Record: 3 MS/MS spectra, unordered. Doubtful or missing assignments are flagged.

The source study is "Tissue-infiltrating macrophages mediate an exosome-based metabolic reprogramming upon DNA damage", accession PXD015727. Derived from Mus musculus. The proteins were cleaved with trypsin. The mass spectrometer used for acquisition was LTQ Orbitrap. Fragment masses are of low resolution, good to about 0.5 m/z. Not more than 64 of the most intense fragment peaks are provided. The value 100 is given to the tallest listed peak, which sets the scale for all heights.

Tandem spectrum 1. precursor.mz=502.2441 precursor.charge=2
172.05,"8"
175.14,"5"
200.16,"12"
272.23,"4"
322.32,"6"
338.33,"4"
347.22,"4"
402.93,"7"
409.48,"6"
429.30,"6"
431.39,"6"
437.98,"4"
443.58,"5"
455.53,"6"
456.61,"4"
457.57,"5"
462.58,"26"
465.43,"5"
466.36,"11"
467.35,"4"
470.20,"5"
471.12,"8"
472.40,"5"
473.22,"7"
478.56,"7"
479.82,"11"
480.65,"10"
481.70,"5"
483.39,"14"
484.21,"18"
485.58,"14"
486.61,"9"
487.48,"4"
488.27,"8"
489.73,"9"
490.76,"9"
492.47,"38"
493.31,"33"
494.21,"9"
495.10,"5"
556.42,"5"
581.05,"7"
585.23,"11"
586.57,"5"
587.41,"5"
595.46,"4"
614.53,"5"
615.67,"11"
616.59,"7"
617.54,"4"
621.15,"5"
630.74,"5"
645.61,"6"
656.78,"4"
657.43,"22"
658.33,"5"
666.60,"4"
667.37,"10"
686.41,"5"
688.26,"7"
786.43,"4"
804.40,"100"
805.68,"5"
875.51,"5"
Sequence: [Carbamidomethyl]-AAFTM[Oxidation]FSR
How sure: 0.80
Other contenders: other 0.20
Explained peaks: 804.40 [y6], 657.43 [y5], 200.16 [b2], 556.42 [y4], 658.33 [y5+i], 175.14 [y1], 875.51 [y7], 786.43 [y6-H2O], 595.46 [b5], 347.22 [b3]

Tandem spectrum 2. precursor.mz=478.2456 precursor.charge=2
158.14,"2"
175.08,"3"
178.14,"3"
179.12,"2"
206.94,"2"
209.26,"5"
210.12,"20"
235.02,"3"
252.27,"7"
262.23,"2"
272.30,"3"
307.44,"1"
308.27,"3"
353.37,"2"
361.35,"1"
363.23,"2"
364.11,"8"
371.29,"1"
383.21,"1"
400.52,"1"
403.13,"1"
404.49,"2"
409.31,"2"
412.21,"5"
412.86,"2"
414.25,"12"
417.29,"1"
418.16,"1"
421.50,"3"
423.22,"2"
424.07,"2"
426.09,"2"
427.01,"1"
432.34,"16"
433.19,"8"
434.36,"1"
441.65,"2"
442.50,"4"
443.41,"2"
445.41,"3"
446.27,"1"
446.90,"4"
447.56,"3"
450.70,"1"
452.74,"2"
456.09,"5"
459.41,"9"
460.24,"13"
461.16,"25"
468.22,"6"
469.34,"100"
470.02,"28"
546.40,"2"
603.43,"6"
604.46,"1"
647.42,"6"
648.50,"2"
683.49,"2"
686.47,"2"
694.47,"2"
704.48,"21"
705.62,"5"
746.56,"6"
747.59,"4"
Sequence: [Carbamidomethyl]-GHTNQVSR
How sure: 0.65
Other contenders: GH[Carbamidomethyl]TNQVSR 0.20; other 0.15
The peaks do not settle the modification site.
Explained peaks, taking the likeliest candidate: 469.34 [parent-H2O^2], 704.48 [y6], 252.27 [b2], 603.43 [y5], 705.62 [y6+i], 175.08 [y1], 353.37 [b3], 604.46 [y5+i]

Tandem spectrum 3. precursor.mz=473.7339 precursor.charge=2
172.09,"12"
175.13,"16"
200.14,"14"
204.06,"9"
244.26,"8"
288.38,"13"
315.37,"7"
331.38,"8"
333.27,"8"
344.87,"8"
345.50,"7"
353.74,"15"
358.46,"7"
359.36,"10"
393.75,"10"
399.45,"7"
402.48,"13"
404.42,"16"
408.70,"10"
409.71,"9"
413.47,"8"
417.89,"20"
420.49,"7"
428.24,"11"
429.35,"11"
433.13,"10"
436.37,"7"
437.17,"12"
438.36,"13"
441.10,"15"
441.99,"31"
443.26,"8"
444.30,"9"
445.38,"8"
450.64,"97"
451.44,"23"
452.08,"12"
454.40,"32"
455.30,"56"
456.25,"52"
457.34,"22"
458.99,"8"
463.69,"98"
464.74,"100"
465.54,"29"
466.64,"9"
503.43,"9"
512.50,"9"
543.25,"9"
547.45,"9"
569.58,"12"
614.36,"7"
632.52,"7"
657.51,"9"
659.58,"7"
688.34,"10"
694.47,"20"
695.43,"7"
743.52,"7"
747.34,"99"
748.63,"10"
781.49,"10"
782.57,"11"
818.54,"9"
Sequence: [Carbamidomethyl]-AADEVAEGK
How sure: 0.75
Other contenders: other 0.25
Explained peaks: 464.74 [parent-H2O^2], 747.34 [y7], 404.42 [y4], 200.14 [b2], 172.09 [a2], 503.43 [y5], 444.30 [b4], 543.25 [b5], 204.06 [y2], 818.54 [y8], 333.27 [y3], 743.52 [b7], 632.52 [y6]